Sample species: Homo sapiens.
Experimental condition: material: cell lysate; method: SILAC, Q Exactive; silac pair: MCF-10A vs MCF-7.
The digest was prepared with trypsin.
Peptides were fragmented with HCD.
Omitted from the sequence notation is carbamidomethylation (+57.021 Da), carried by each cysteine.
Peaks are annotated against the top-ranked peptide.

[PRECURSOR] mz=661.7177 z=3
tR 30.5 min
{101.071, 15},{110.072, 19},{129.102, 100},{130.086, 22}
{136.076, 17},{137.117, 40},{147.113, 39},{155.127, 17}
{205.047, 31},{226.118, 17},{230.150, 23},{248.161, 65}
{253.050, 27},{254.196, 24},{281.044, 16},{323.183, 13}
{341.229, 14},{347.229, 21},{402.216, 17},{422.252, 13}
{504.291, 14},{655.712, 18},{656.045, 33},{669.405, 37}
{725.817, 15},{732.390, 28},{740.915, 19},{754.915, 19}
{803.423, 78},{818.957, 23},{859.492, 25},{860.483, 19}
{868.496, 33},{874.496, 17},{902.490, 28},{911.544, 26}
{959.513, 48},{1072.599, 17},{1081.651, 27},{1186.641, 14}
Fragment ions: y(1) at 147.113, y(2) at 248.161, y(3) at 347.229, y(6) at 669.405, y(8) at 911.544, y(10) at 1081.651, b(3) at 341.229, b(4) at 504.291, b(6) at 732.390, b(7) at 803.423, b(7)++ at 402.216, b(8) at 902.490, b(9) at 959.513, b(10) at 1072.599, b(11) at 1186.641, b(14)++ at 754.915, b(15)++ at 818.957, b(16)++ at 868.496, y(1)-H2O at 129.102, y(1)-NH3 at 130.086, y(2)-H2O at 230.150, b(16)-H2O++ at 859.492, a(8) at 874.496, precursor-H2O+++ at 655.712, precursor-NH3+++ at 656.045, internal KGH at 323.183, internal GHKV at 422.252, immonium H at 110.072, immonium Y at 136.076
Call: ALRYPMAVGLNKGHKVTK [near certain]
Modifications: none; Molecular formula: C89H151N27O22S; Monoisotopic mass: 1982.1248 Da; Backbone bonds with an ion: 13 of 17; Taxon: Homo sapiens; Precursor neutral mass: 1982.131 Da; Stretches of unproven order: A1-R3, P5-M6, G13-H14